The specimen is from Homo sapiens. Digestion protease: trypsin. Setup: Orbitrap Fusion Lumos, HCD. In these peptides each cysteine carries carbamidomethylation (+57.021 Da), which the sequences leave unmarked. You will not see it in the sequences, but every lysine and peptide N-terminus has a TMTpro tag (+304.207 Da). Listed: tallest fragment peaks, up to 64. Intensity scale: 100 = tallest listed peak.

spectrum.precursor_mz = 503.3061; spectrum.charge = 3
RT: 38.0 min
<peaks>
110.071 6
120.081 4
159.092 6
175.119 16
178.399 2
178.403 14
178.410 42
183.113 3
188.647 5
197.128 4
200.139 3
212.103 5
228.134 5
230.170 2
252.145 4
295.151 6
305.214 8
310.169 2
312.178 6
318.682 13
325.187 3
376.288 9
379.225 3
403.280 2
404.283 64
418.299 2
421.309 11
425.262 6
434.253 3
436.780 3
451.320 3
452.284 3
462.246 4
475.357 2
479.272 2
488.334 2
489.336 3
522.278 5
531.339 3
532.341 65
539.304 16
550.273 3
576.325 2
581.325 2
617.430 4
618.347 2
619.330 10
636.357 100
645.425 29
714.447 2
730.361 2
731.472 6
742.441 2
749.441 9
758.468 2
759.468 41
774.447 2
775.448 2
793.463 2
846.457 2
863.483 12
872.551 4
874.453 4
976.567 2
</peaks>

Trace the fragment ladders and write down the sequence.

The neutral mass calculated from the precursor m/z 503.3061 and charge 3+ is 1506.896 Da.

y series read C-terminus first; origin at water plus a proton (19.018):
y1 175.119: +156.101 = R
y2 312.178: +137.059 = H
y3 425.262: +113.084 = L/I
y4 539.304: +114.042 = N
y5 636.357: +97.053 = P
y6 749.441: +113.084 = L/I
y7 863.483: +114.042 = N
y8 976.567: +113.084 = L/I
From: last y ion; to: whole peptide (MH+); difference: 531.34 = a gap that fits A + R, or L/I + N, or Q + V, after taking off the terminal +304.21 (order open)

Series: b; read from: N-terminus; start: a proton (1.007):
b1 404.283: +403.276 = V with the terminal +304.21
b2 532.341: +128.058 = Q
b3 645.425: +113.084 = L/I
b4 759.468: +114.043 = N
b5 872.551: +113.083 = L/I

Assigned peptide VQLNLPNLHR, theoretical mass 1506.896 Da. Telling L from I takes more than these masses.

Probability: 99%
Explained peaks:
m/z 110.071: imm(H)
m/z 175.119: y1
m/z 200.139: int LN-CO
m/z 212.103: int PN
m/z 228.134: int LN
m/z 295.151: y2-NH3
m/z 305.214: cleaved tag
m/z 310.169: y5-NH3++
m/z 312.178: y2
m/z 318.682: y5++
m/z 325.187: int NLP
m/z 376.288: a1
m/z 404.283: b1
m/z 425.262: y3
m/z 462.246: int PNLH
m/z 522.278: y4-NH3
m/z 532.341: b2
m/z 539.304: y4
m/z 617.430: a3
m/z 619.330: y5-NH3
m/z 636.357: y5
m/z 645.425: b3
m/z 731.472: a4
m/z 742.441: b4-NH3
m/z 749.441: y6
m/z 759.468: b4
m/z 846.457: y7-NH3
m/z 863.483: y7
m/z 872.551: b5
m/z 976.567: y8